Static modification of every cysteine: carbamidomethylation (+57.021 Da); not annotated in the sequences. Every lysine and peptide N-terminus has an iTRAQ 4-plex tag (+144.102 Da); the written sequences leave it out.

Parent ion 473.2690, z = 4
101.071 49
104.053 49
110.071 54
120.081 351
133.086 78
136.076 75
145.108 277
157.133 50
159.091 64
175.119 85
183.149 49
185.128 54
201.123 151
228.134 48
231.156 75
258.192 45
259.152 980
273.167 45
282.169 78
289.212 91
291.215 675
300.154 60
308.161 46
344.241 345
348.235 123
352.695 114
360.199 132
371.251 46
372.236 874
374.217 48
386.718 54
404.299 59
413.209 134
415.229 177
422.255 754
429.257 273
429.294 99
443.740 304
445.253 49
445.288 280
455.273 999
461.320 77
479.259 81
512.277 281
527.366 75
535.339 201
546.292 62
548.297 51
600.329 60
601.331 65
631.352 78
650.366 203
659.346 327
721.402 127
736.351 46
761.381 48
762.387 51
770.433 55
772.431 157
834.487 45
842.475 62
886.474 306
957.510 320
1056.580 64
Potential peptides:
  HMVFLGGAVLADIMK | 0.99
Modifications: only the fixed ones
Chemical formula: C81[13C]6H144N20[15N]2O20S2
Theoretical neutral mass: 1889.0511 Da
Share of listed intensity explained: 48%
Cleavages seen: 14 of 14
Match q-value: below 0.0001
Protein match: Actin-related protein 2 (Actr2, P61161)
Species: Mus musculus
Assignments:
104.05	imm(M)
110.07	imm(H)
120.08	imm(F)
145.11	whole tag
157.13	int. LA-28
185.13	int. LA
228.13	int. LGG
282.17	b1
291.22	y1
300.15	int. LAD
352.70	y5-17^2
386.72	b5^2
413.21	b2
415.23	b6^2
422.26	y2
443.74	b7^2
479.26	b8^2
512.28	b3
535.34	y3
631.35	a4
650.37	y4
659.35	b4
721.40	y5
772.43	b5
834.49	y6
886.47	b7
957.51	b8
1056.58	b9

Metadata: The sample was taken from Mus musculus. Sample conditions: material: sperm; itraq mix: Cmtm4 knockout and wild type. The digesting enzyme was trypsin. These spectra were measured on Q Exactive.